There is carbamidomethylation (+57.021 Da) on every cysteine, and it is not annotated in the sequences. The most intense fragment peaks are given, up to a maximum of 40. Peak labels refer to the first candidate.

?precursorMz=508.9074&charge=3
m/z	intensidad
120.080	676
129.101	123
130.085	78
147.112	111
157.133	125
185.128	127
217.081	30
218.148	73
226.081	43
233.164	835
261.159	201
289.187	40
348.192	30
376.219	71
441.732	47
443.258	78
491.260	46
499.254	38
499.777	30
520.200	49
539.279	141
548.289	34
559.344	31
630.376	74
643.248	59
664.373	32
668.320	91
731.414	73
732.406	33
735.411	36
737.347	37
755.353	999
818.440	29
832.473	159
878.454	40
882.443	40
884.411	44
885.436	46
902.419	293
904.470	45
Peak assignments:
| m/z | ion |
|---|---|
| 664.373 | y5+ |
| 735.411 | y6+ |
| 882.443 | y7+ |
| 441.732 | y7++ |
| 491.260 | y8++ |
| 548.289 | y9++ |
| 539.279 | y9-H2O++ |
| 226.081 | b2-H2O+ |
| 120.080 | imm. F |
Peptide: ENDANVM[Oxidation]ADVFKR [90%]
PTMs: oxidation on M7
Calculated monoisotopic mass: 1523.7038 Da
Explained intensity: 21%
Backbone bonds with an ion: 5 of 12
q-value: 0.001
Protein match: Centromere/kinetochore protein zw10 homolog (czw-1, Q19642)
Location: 683-695
Taxon: Caenorhabditis elegans
Residues the ladder does not order: E1-A4, D9-R13

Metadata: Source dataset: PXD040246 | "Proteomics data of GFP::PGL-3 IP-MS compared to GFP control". The biological source of the sample is Caenorhabditis elegans. Conditions of this sample: material: embryos; treatment: heat stress (26 °C); extract: GFP-Trap immunoprecipitation. Proteins were digested with trypsin. Spectra were recorded on Orbitrap Exploris 480 using HCD fragmentation.